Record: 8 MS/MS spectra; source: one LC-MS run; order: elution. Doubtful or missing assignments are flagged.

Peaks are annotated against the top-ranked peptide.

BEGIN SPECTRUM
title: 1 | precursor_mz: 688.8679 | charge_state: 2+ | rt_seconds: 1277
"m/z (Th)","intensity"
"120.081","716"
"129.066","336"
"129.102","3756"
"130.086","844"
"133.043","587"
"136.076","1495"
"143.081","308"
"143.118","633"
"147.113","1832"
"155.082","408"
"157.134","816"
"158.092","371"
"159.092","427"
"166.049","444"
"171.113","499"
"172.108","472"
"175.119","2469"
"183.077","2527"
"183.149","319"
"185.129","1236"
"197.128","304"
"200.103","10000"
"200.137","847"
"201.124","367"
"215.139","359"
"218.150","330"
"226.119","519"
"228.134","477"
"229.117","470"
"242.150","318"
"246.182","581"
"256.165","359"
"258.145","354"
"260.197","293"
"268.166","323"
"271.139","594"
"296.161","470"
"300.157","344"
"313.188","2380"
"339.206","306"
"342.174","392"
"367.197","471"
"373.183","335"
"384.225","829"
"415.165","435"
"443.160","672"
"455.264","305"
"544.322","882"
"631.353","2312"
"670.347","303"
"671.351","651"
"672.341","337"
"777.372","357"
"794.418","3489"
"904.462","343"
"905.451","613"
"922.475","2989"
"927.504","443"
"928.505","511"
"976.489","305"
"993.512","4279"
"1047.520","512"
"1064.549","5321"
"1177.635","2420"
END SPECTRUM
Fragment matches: 175.119 [y1 +R] | 544.322 [y5] | 631.353 [y6 +S] | 794.418 [y7 +Y] | 922.475 [y8 +Q] | 993.512 [y9 +A] | 1064.549 [y10 +A] | 1177.635 [y11 +I] | 200.103 [b2 +AQ] | 313.188 [b3 +I] | 384.225 [b4 +A] | 455.264 [b5 +A] | 158.092 [y1-NH3] | 904.462 [y8-H2O] | 905.451 [y8-NH3] | 976.489 [y9-NH3] | 1047.520 [y10-NH3] | 183.077 [b2-NH3] | 296.161 [b3-NH3] | 367.197 [b4-NH3] | 172.108 [a2] | 129.066 [int GA] | 143.081 [int AA] | 157.134 [int IA-CO] | 185.129 [int IA] | 242.150 [int QI] | 256.165 [int IAA] | 271.139 [int AAQ] | 136.076 [immonium Y]
Rank 1: AQIAAQYSGAQLR (prob. 99%)
Modifications: none
Mass error: +0.3 ppm
Order not shown by the fragments: A1-Q2, G9-L12

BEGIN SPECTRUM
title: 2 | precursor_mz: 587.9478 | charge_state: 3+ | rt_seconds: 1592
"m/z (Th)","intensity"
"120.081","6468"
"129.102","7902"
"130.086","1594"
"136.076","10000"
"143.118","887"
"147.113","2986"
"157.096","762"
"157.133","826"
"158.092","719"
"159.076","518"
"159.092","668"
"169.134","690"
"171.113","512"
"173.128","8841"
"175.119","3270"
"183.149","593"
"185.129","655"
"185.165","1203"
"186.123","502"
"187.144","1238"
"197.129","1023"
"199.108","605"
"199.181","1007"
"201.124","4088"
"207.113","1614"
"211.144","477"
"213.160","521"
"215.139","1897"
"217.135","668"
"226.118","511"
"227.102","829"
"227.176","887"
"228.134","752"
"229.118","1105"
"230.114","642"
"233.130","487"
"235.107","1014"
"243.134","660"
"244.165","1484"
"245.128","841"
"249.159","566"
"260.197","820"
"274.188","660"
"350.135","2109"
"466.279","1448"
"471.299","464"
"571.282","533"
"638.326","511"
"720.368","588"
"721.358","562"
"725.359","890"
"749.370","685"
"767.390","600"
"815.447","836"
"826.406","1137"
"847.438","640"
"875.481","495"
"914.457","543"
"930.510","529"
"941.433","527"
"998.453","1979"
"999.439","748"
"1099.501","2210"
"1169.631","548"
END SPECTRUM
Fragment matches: 147.113 [y1 +K] | 466.279 [y3 +YR] | 638.326 [y5 +GD] | 725.359 [y6 +S] | 826.406 [y7 +T] | 941.433 [y8 +D] | 998.453 [y9 +G] | 1099.501 [y10 +T] | 201.124 [b2 +SL] | 129.102 [y1-H2O] | 130.086 [y1-NH3] | 173.128 [a2] | 350.135 [int YAD] | 136.076 [immonium Y]
Rank 1: SLYADITGDTSGDYRK (prob. 99%)
Modifications: none
Mass error: -0.1 ppm
Order not shown by the fragments: S1-L2, Y3-I6, G12-D13, Y14-R15

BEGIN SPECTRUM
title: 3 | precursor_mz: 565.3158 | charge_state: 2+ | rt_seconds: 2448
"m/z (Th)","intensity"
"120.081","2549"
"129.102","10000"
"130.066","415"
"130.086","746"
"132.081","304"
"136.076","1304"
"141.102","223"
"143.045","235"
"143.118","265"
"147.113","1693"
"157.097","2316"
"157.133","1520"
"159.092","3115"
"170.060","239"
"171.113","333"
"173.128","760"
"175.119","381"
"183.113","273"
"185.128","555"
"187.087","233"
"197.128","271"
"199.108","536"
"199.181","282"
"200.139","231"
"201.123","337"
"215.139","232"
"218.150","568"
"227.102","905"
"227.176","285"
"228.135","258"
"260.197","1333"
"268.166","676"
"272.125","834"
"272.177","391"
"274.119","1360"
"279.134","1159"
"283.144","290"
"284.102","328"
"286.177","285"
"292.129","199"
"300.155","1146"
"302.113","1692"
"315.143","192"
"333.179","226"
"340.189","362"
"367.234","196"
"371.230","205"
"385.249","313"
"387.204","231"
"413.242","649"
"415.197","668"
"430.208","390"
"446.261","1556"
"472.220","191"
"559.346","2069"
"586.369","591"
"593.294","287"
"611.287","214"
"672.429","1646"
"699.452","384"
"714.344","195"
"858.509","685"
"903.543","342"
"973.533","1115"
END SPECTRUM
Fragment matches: 147.113 [y1 +K] | 260.197 [y2 +I] | 446.261 [y4 +GE] | 559.346 [y5 +L] | 672.429 [y6 +I] | 858.509 [y7 +W] | 973.533 [y8 +D] | 157.097 [b2 +GV] | 272.125 [b3 +D] | 130.086 [y1-NH3] | 371.230 [y3-H2O] | 129.102 [a2] | 143.118 [int LG-CO] | 171.113 [int LG] | 199.181 [int IL-CO] | 227.176 [int IL] | 274.119 [int DW-CO] | 300.155 [int LGE] | 302.113 [int DW] | 413.242 [int ILGE] | 415.197 [int DWI] | 159.092 [immonium W]
Rank 1: GVDWILGEIK (prob. 99%)
Modifications: none
Mass error: -0.8 ppm
Order not shown by the fragments: G1-V2, G7-E8

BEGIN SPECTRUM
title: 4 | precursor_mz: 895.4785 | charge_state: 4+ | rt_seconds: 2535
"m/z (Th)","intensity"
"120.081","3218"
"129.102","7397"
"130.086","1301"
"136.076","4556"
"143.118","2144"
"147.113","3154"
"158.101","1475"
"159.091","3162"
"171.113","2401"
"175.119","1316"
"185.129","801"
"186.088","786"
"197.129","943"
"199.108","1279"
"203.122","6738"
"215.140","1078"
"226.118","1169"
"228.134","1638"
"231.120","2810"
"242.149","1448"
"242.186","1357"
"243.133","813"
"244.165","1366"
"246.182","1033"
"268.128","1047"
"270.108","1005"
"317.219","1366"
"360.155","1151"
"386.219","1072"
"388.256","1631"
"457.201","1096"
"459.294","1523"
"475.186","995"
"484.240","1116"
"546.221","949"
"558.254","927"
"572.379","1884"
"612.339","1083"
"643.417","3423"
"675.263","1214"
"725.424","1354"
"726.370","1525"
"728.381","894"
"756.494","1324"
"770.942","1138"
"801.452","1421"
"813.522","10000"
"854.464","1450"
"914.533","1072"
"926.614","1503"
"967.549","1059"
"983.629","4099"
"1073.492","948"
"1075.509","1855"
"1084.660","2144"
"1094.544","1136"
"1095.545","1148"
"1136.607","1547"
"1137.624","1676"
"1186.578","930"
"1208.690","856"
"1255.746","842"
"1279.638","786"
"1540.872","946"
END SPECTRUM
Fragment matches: 147.113 [y1 +K] | 246.182 [y2 +V] | 317.219 [y3 +A] | 388.256 [y4 +A] | 459.294 [y5 +A] | 572.379 [y6 +L] | 643.417 [y7 +A] | 756.494 [y8 +L] | 813.522 [y9 +G] | 926.614 [y10 +I] | 983.629 [y11 +G] | 1255.746 [y14 +GNT] | 1540.872 [y17 +PTS] | 770.942 [y17++] | 231.120 [b2 +MV] | 360.155 [b3 +E] | 475.186 [b4 +D] | 546.221 [b5 +A] | 675.263 [b6 +E] | 129.102 [y1-H2O] | 130.086 [y1-NH3] | 203.122 [a2] | 143.118 [int GI-CO] | 171.113 [int GI] | 185.129 [int LA] | 197.129 [int TI-H2O] | 199.108 [int PT] | 215.140 [int TI] | 228.134 [int GIG] | 242.149 [int AGI] | 242.186 [int LK] | 243.133 [int IE] | 270.108 [int PGD] | 484.240 [int PGDTI] | 558.254 [int PTSGNT]
Rank 1: MVEDAERAGILKPGDTIIEPTSGNTGIGLALAAAVK (prob. 90%)
Modifications: none
Mass error: -4.9 ppm
Order not shown by the fragments: M1-V2, R7-E19, P20-S22, G23-T25

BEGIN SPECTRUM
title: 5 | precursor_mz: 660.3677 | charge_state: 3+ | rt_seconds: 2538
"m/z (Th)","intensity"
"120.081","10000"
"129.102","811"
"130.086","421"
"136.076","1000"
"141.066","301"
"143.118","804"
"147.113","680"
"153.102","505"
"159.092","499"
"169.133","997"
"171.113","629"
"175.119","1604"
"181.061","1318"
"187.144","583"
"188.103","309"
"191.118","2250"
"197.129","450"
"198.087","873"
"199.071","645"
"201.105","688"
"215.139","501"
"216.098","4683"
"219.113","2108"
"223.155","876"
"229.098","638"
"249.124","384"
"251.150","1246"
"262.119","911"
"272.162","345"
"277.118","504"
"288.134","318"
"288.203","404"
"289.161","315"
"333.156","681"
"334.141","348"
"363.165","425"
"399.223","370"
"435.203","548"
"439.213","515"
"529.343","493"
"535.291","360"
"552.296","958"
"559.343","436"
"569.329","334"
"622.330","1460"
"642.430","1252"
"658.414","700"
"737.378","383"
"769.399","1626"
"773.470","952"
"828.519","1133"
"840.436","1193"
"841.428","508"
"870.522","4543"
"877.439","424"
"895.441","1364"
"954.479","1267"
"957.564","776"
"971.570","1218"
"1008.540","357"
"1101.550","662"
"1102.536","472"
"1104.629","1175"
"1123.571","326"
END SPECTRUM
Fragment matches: 175.119 [y1 +R] | 288.203 [y2 +I] | 529.343 [y4 +QL] | 642.430 [y5 +L] | 773.470 [y6 +M] | 870.522 [y7 +P] | 971.570 [y8 +T] | 251.150 [b2 +HL] | 439.213 [b4 +GM] | 552.296 [b5 +I] | 737.378 [b8 +AGG] | 895.441 [b10 +TG] | 877.439 [b10-H2O] | 223.155 [a2] | 272.162 [int TGI]
Rank 1: HLGMIAGGTGITPMLQLIR (prob. 99%)
Modifications: none
Mass error: -2.2 ppm
Order not shown by the fragments: H1-L2, G3-M4, A6-G8, T9-G10, Q16-L17
Further peaks fit a co-eluting peptide: SQFEGIVADLIK, 2+, precursor 660.36. Ions: 147.113 [y1] | 216.098 [b2] | 363.165 [b3] | 559.343 [y5] | 658.414 [y6] | 828.519 [y8] | 957.564 [y9] | 1104.629 [y10]

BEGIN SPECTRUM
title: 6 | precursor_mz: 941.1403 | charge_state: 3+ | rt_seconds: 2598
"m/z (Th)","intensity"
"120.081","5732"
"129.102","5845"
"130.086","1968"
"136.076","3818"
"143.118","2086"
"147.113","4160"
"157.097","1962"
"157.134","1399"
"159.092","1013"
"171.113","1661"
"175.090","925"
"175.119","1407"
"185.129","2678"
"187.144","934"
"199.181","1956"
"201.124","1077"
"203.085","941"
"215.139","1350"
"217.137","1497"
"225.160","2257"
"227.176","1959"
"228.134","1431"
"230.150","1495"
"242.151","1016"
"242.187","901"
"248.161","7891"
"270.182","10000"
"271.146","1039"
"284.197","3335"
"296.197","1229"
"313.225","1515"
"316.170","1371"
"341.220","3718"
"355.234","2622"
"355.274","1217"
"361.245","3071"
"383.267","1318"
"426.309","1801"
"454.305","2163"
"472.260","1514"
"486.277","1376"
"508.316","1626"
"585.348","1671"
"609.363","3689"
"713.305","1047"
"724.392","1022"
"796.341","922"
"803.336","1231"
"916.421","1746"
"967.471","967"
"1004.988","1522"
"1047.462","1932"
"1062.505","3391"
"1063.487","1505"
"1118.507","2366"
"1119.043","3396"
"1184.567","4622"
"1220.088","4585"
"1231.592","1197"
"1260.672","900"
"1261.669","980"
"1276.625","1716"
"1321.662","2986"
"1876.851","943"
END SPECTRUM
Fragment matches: 147.113 [y1 +K] | 248.161 [y2 +T] | 361.245 [y3 +I] | 508.316 [y4 +F] | 609.363 [y5 +T] | 724.392 [y6 +D] | 967.471 [y8 +NE] | 1321.662 [y12] | 1004.988 [y17++] | 1062.505 [y18++ +D] | 1119.043 [y19++ +L] | 1184.567 [y20++ +M] | 1220.088 [y21++ +A] | 1276.625 [y22++ +L] | 157.097 [b2 +VG] | 270.182 [b3 +I] | 383.267 [b4 +L] | 454.305 [b5 +A] | 585.348 [b6 +M] | 130.086 [y1-NH3] | 230.150 [y2-H2O] | 129.102 [a2] | 242.187 [a3] | 355.274 [a4] | 426.309 [a5] | 143.118 [int GI-CO] | 157.134 [int LA-CO] | 171.113 [int GI] | 175.090 [int AM-CO] | 185.129 [int LA] | 187.144 [int IT-CO] | 199.181 [int IL-CO] | 201.124 [int TV] | 203.085 [int AM] | 215.139 [int IT] | 227.176 [int IL] | 284.197 [int GIL] | 316.170 [int LAM] | 355.234 [int GILA] | 120.081 [immonium F]
Rank 1: VGILAMLDEEC[+57.0215]LRPGTVNEDTFITK (prob. 99%)
Modifications: carbamidomethylation on C11
Mass error: -1.7 ppm
Order not shown by the fragments: V1-G2, E9-R13, P14-V17, N18-E19

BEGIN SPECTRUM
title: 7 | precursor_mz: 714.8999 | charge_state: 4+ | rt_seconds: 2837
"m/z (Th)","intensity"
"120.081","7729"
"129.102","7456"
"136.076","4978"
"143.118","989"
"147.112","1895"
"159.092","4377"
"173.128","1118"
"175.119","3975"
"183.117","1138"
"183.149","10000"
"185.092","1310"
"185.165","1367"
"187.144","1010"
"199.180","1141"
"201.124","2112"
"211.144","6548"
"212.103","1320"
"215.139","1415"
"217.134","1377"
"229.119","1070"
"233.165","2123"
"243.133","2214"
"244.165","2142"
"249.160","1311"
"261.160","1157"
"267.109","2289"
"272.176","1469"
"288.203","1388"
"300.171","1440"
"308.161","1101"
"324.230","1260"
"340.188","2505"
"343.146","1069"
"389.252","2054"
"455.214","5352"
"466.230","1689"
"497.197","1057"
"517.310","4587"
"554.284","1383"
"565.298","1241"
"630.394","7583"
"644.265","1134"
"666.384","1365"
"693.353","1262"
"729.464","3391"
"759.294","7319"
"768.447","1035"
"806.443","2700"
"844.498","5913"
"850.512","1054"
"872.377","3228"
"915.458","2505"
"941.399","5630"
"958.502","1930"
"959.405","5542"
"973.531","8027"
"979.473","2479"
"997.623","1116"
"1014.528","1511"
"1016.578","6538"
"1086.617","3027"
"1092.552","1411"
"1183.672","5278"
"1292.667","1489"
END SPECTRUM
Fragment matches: 147.112 [y1 +K] | 244.165 [y2 +P] | 979.473 [y8] | 1092.552 [y9 +I] | 1292.667 [y11 +SL] | 129.102 [y1-H2O] | 212.103 [b2-H2O] | 455.214 [b4-NH3] | 554.284 [b5-NH3] | 666.384 [b6-H2O] | 850.512 [b8-H2O] | 120.081 [immonium F]
Rank 1: QTLEVIALKPMNIISLIDEESKFPK (prob. 60%)

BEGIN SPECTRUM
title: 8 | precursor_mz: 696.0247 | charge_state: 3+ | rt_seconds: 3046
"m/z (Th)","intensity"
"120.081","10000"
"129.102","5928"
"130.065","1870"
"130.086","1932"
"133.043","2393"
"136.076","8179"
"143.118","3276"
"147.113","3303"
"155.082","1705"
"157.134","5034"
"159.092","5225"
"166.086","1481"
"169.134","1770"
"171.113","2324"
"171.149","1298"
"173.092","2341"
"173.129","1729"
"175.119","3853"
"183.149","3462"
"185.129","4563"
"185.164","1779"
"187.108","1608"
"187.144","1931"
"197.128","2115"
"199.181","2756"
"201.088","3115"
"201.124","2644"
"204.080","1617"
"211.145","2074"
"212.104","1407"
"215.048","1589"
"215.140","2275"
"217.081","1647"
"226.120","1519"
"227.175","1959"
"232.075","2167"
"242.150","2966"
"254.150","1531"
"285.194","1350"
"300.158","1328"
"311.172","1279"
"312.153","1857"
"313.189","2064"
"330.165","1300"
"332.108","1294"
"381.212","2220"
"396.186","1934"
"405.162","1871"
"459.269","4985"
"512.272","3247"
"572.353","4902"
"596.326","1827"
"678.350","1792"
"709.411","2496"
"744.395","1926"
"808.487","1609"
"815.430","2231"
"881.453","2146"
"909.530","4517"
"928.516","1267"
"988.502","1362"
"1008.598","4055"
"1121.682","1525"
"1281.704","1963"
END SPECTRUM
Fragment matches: 175.119 [y1 +R] | 596.326 [y5] | 709.411 [y6 +L] | 808.487 [y7 +V] | 909.530 [y8 +T] | 1008.598 [y9 +V] | 1121.682 [y10 +I] | 1281.704 [y11 +C[+57.0215]] | 232.075 [b2 +AC[+57.0215]] | 204.080 [a2] | 133.043 [immonium C(cam)]
Rank 1: AC[+57.0215]DTLLMC[+57.0215]IVTVLNHGLR (prob. 98%)
Modifications: carbamidomethylation on C2 and carbamidomethylation on C8
Mass error: -0.5 ppm
Order not shown by the fragments: A1-C2, D3-M7, N14-L17

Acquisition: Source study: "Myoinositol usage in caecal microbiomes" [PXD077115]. The sample originates from Gallus gallus. The study asks how gut bacteria of laying hens use myo-inositol, using anaerobic enrichment cultures from ileal and caecal digesta of three hens grown in minimal medium without myo-inositol, with unlabelled myo-inositol or with 13C-labelled myo-inositol. Cultures were sampled over a 36 h time course for metaproteomics with protein stable-isotope probing and 13C-NMR metabolomics. The digesting enzyme was trypsin. Acquisition: HCD on Q Exactive HF.